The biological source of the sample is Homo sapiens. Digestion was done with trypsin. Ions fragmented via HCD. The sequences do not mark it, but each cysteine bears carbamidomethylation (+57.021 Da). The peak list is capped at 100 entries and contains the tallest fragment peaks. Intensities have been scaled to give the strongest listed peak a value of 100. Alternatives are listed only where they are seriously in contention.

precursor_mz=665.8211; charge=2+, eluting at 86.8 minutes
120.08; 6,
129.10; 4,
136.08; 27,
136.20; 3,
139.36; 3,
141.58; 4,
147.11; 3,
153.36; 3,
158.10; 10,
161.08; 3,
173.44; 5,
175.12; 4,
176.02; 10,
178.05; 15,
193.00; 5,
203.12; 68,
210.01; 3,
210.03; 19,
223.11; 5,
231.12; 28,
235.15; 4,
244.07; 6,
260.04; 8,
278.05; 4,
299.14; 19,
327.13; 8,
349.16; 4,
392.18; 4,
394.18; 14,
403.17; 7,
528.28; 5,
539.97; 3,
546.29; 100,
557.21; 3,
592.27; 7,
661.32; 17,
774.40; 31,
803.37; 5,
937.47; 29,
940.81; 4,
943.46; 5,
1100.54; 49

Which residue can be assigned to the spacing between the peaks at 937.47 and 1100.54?
The observed gap, 163.07, agrees with the residue mass of tyrosine (Y), 163.06.

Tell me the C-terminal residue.
Lysine, written K.

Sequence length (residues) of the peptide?
A total of 11 residues.

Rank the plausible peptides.
MVYYLDPSSQK (confidence 0.99)

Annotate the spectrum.
546.29 is y5, 203.12 is a2, 1100.54 is y9, 774.40 is y7, 937.47 is y8, 231.12 is b2, 136.08 is imm(Y), 299.14 is int. YY-CO, 661.32 is y6, 394.18 is b3, 327.13 is int. YY, 528.28 is y5-H2O, 392.18 is int. YLD, 129.10 is y1-H2O, 147.11 is y1

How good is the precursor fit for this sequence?
The calculated value is m/z 665.8210, and the resulting error is +0.1 ppm.

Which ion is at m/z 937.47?
m/z 937.47 is assigned as y8, that is, the last 8 residues (YLDPSSQK), charge 1+.

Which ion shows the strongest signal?
What appears at m/z 546.29 is y5, namely the last 5 residues (PSSQK), charge 1+.

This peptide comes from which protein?
N-alpha-acetyltransferase 15, NatA auxiliary subunit (NAA15, Q9BXJ9), residues 771 to 781.